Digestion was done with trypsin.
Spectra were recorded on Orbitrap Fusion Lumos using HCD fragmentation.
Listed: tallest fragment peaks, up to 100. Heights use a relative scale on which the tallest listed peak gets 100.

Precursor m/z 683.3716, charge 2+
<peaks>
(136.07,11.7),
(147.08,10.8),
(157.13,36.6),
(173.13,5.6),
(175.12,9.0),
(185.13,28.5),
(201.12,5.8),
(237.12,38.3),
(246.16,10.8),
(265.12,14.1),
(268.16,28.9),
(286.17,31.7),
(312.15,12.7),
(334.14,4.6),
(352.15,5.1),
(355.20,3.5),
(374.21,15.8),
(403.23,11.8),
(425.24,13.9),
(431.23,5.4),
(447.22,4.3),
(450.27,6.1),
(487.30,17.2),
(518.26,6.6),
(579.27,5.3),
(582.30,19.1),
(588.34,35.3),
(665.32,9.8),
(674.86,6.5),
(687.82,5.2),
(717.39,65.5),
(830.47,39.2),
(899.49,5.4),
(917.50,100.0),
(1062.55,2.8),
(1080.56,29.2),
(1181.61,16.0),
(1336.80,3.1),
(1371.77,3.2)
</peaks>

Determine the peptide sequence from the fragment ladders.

The 2+ precursor ion, m/z 683.3716, has neutral mass 1364.729 Da.

Starting from water plus a proton (19.018), the y series reads from the C-terminus:
y1 175.12: +156.10 = R
y2 246.16: +71.04 = A
y3 374.21: +128.05 = Q
y4 487.30: +113.09 = L/I
y5 588.34: +101.04 = T
y6 717.39: +129.05 = E
y7 830.47: +113.08 = L/I
y8 917.50: +87.03 = S
y9 1080.56: +163.06 = Y
y10 1181.61: +101.05 = T
Whole peptide (MH+) minus the last y ion: 184.13 = a gap that may be A + L/I (this step gives no order)

The b ladder begins at 1.007 (a proton) and is read from the N-terminus:
b2 185.13: +184.12 = a gap that may be A + L/I (this step gives no order)
b3 286.17: +101.04 = T

That gives {184.12}TYSLETLQAR; these steps do not settle the rest. Each L may be isoleucine.

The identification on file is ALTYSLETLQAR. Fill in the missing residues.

AL weighs 184.121, for the gap of 184.12.
Its calculated mass is 1364.730 Da, and the precursor gives 1364.729.

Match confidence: secure, 99%
Explained peaks: 917.50 [y8], 717.39 [y6], 830.47 [y7], 237.12 [internal TY-28], 157.13 [a2], 588.34 [y5], 286.17 [b3], 1080.56 [y9], 268.16 [b3-18], 185.13 [b2], 582.30 [y10-18^2], 487.30 [y4], 1181.61 [y10], 374.21 [y3], 265.12 [internal TY], 136.07 [imm Y], 246.16 [y2], 175.12 [y1], 518.26 [b5-18], 674.86 [prec-17^2], 201.12 [internal SL], 173.13 [internal SL-28], 899.49 [y8-18], 431.23 [b4-18], 352.15 [internal TYS], 334.14 [internal TYS-18], 1062.55 [y9-18]